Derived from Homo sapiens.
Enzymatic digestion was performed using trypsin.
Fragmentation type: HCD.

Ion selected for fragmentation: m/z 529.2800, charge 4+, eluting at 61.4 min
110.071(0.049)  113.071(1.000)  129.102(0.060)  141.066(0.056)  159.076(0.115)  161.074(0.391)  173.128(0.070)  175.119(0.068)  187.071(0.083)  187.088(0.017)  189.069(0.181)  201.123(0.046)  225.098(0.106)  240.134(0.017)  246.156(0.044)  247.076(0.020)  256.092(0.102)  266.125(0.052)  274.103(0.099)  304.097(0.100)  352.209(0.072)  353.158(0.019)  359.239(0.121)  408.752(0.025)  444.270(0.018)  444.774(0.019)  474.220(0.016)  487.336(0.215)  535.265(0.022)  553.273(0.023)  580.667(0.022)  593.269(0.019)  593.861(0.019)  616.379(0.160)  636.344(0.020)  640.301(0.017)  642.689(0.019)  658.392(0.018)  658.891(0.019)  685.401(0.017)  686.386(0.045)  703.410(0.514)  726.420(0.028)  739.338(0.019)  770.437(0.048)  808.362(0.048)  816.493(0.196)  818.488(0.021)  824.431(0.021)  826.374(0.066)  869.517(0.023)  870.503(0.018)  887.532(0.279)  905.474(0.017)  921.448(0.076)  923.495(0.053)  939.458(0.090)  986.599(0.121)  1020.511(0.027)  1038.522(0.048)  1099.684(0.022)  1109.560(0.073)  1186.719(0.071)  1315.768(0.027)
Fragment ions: 175.119 [y1 +R] | 246.156 [y2 +A] | 359.239 [y3 +L] | 487.336 [y4 +K] | 616.379 [y5 +E] | 703.410 [y6 +S] | 352.209 [y6 2+] | 816.493 [y7 +L] | 408.752 [y7 2+] | 887.532 [y8 +A] | 444.270 [y8 2+] | 986.599 [y9 +V] | 1099.684 [y10 +L] | 1186.719 [y11 +S] | 593.861 [y11 2+] | 726.420 [y13 2+ +HQ] | 189.069 [b2 +GM] | 304.097 [b3 +D] | 685.401 [y6-H2O] | 686.386 [y6-NH3] | 869.517 [y8-H2O] | 870.503 [y8-NH3] | 161.074 [a2] | 141.066 [internal AS-H2O] | 159.076 [internal AS] | 173.128 [internal SL-CO] | 187.071 [internal DA] | 201.123 [internal SL] | 225.098 [internal SH] | 247.076 [internal MD] | 256.092 [internal DAS-H2O] | 266.125 [internal HQ] | 274.103 [internal DAS] | 353.158 [internal SHQ] | 110.071 [imm(H)] | 444.774 [y8 2+ 13C]
Peptide matches:
1. GMDASLSHQSLVALSEKLAR with an M+1 precursor [60%]
2. GMDASLSHQ[Deamidated]SLVALSEKLAR [30%]
The 1 Da shift has two readings: isotope or deamidation.
Protein's organism: Homo sapiens
Precursor neutral mass: 2113.091 Da (M+1 peak)